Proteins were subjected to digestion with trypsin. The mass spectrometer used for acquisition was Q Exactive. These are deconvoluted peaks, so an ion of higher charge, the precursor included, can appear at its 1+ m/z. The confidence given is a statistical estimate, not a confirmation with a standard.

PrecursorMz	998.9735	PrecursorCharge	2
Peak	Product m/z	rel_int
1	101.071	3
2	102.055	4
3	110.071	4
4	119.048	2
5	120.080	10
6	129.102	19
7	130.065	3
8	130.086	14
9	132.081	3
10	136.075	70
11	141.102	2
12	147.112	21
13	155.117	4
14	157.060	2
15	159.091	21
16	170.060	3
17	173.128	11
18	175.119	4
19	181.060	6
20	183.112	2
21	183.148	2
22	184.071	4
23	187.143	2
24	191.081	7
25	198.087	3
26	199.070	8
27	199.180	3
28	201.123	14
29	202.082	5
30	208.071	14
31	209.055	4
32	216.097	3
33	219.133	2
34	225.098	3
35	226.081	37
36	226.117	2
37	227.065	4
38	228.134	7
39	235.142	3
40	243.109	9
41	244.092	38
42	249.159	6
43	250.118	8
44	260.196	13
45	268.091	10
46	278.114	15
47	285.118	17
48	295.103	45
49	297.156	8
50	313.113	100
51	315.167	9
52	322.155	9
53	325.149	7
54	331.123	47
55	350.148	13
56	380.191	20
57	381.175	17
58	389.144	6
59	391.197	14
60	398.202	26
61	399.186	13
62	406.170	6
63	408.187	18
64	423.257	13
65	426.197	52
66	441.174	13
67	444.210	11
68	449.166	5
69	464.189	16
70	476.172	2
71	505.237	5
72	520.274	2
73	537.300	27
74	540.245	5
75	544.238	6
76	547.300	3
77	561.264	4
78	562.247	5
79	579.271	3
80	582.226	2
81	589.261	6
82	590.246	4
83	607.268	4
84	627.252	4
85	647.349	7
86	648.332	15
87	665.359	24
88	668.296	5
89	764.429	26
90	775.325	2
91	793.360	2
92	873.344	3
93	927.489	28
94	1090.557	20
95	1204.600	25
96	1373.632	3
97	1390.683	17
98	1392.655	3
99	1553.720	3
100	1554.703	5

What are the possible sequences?
ENSLYWNYYVQNYLK
Confidence in the match: near certain

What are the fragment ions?
imm(Q) = 101.071, a1 = 102.055, y1-H2O = 129.102, y1-NH3 = 130.086, imm(Y) = 136.075, y1 = 147.112, imm(W) = 159.091, internal SL-CO = 173.128, internal SL-H2O = 183.112, internal NS-H2O = 184.071, internal SL = 201.123, internal NS = 202.082, a2 = 216.097, b2-H2O = 226.081, b2-NH3 = 227.065, internal VQ = 228.134, internal QN = 243.109, b2 = 244.092, internal NY-CO = 250.118, y2 = 260.196, internal NY = 278.114, internal NSL-H2O = 297.156, b3-H2O = 313.113, internal NSL = 315.167, internal YW-CO = 322.155, b3 = 331.123, internal YW = 350.148, internal YVQ = 391.197, internal QNY = 406.170, y3 = 423.257, b4-H2O = 426.197, internal NYY = 441.174, b4 = 444.210, internal YWN = 464.189, internal YVQN = 505.237, y4-NH3 = 520.274, y4 = 537.300, internal NYYV = 540.245, a5 = 579.271, b5-H2O = 589.261, b5-NH3 = 590.246, b5 = 607.268, internal YWNY = 627.252, y5-NH3 = 648.332, y5 = 665.359, y6 = 764.429, b6 = 793.360, y7 = 927.489, y8 = 1090.557, y9 = 1204.600, y10-NH3 = 1373.632, y10 = 1390.683, y11 = 1553.720